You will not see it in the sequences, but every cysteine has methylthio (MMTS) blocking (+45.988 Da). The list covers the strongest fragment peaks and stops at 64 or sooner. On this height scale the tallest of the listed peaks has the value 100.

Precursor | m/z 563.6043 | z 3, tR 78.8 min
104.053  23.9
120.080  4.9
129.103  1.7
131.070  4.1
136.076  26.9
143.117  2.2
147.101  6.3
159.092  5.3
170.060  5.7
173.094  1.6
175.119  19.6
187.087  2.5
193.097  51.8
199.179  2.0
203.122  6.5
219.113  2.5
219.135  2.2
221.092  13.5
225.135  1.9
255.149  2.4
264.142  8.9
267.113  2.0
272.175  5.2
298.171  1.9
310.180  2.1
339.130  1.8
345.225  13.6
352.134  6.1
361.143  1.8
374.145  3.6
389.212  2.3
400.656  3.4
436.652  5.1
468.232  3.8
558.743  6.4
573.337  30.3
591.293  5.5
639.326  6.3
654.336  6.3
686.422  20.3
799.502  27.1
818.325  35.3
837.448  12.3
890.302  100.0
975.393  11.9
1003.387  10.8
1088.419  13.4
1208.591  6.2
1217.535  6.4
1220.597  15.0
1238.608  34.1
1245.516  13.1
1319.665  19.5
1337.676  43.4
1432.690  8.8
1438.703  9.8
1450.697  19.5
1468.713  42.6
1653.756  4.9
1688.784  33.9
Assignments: 175.119 y1, 345.225 y3, 573.337 y5, 686.422 y6, 799.502 y7, 591.293 y11 2+, 1238.608 y12, 1337.676 y13, 1468.713 y14, 221.092 b2, 352.134 b3, 890.302 b9, 1003.387 b10, 1245.516 b12, 468.232 y8-NH3 2+, 1220.597 y12-H2O, 1319.665 y13-H2O, 1450.697 y14-H2O, 193.097 a2, 975.393 a10, 104.053 imm(M), 136.076 imm(Y)
Putative IDs:
#1 GYMVGSAADLLEVGLR with a calcium ion in place of two protons (+37.947 Da) (unlocalised), strong
Source protein: Vitellogenin (EOD39_12989, A0A662YPP2)
Protein positions: 664-679
Precursor neutral mass: 1687.791 Da

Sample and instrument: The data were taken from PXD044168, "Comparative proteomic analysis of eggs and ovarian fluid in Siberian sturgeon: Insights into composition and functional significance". Source species: Acipenser baerii. The peptides come from proteins digested with trypsin. What were the spectra measured on? Orbitrap Exploris 480.